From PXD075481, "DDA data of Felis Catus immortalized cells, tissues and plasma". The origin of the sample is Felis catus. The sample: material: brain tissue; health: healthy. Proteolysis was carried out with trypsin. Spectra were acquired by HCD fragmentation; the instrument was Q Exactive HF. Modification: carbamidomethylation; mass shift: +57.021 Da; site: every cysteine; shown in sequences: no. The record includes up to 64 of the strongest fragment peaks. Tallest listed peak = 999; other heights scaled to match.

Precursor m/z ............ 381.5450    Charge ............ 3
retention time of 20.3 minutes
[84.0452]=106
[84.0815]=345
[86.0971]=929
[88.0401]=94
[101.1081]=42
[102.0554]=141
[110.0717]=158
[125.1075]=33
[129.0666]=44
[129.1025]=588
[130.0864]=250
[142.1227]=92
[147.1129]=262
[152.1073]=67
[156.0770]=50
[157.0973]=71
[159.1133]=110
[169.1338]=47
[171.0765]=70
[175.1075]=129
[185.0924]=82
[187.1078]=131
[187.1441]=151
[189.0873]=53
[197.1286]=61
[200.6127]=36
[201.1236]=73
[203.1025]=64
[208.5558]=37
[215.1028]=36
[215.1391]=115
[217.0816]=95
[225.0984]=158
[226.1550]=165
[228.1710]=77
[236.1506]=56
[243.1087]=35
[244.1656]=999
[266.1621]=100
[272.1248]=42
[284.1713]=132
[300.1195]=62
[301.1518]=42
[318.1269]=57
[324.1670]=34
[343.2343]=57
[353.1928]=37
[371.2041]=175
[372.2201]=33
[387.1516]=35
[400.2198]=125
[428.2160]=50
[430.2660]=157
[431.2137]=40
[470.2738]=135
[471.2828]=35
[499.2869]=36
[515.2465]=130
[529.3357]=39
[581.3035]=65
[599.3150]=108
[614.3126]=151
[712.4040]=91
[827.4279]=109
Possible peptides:
* LTTDLEVSHK (prob. 0.99)
Modifications: none
Formula: C49H83N13O18
Cleavages seen: 8 of 9
From protein: Reticulon (RTN4, A0ABI7VS56)
Species: Felis catus
Order taken from the database: L1-T2
Assignments: 147.11 -> y1, 284.17 -> y2, 371.20 -> y3, 470.27 -> y4, 599.32 -> y5, 712.40 -> y6, 827.43 -> y7, 215.14 -> b2, 431.21 -> b4, 129.10 -> y1-H2O, 130.09 -> y1-NH3, 266.16 -> y2-H2O, 353.19 -> y3-H2O, 581.30 -> y5-H2O, 197.13 -> b2-H2O, 187.14 -> a2, 324.17 -> internal-VSH, 84.05 -> immonium E-H2O, 84.08 -> immonium K-NH3, 86.10 -> immonium L/I, 88.04 -> immonium D, 101.11 -> immonium K, 102.06 -> immonium E, 110.07 -> immonium H
Probable second peptide in the scan: VKGDVDVSVPK, 3+, precursor 381.55. Ions: 228.17 -> b2, 244.17 -> y2, 343.23 -> y3, 400.22 -> b4, 430.27 -> y4, 499.29 -> b5, 529.34 -> y5, 614.31 -> b6